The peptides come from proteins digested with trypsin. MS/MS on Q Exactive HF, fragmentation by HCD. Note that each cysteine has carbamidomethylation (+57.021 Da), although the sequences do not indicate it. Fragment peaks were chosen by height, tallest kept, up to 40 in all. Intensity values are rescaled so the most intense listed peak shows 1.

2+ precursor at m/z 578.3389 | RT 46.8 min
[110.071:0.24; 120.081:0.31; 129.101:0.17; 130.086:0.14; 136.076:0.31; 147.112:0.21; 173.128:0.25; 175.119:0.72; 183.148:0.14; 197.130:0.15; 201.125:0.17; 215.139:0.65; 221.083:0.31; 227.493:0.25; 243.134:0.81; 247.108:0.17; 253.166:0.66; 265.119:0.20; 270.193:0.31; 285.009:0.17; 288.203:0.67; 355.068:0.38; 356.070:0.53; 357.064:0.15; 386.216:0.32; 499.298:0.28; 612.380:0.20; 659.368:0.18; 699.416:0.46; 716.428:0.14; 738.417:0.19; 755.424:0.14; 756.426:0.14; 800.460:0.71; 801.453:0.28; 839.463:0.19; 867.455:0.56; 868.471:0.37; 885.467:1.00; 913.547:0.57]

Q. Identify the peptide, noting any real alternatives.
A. IEITSLLPNR
Assignment confidence: 99%

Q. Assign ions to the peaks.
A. {"175.119": "y1", "215.139": "a2", "243.134": "b2", "386.216": "y3", "499.298": "y4", "612.380": "y5", "699.416": "y6", "800.460": "y7", "913.547": "y8"}